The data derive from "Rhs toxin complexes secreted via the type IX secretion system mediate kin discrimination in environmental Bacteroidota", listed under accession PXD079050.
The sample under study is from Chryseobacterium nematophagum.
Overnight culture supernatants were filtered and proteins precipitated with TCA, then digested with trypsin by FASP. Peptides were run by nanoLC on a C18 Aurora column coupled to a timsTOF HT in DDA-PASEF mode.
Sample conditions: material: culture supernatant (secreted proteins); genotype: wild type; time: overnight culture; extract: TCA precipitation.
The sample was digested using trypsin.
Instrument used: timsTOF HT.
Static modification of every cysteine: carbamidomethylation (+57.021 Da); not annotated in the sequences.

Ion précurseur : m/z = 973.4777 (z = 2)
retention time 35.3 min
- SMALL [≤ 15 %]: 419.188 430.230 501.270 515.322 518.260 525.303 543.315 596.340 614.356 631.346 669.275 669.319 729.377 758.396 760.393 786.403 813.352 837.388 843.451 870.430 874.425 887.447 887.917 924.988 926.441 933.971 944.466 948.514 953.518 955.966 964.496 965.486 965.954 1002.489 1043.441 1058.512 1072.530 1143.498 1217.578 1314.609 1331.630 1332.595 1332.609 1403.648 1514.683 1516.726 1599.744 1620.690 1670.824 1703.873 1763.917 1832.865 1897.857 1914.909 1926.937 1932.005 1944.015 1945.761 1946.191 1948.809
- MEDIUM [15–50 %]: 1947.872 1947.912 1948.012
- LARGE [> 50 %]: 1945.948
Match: ISGATLADGTGGAN[Deamidated]GALVDER
Confidence: more likely than not
Runners-up: none close
What each peak is: 419.188: y3 | 430.230: b5 | 515.322: a6 | 518.260: y4 | 525.303: b6-H2O | 543.315: b6 | 596.340: b7-H2O | 614.356: b7 | 631.346: y5 | 729.377: b8 | 786.403: b9 | 874.425: y8 | 887.447: b10 | 944.466: b11 | 1002.489: y10 | 1072.530: b13 | 1217.578: y13 | 1314.609: y14-H2O | 1332.609: y14 | 1403.648: y15 | 1516.726: y16 | 1599.744: y17-H2O | 1670.824: y18-H2O | 1832.865: y20 | 1945.948: parent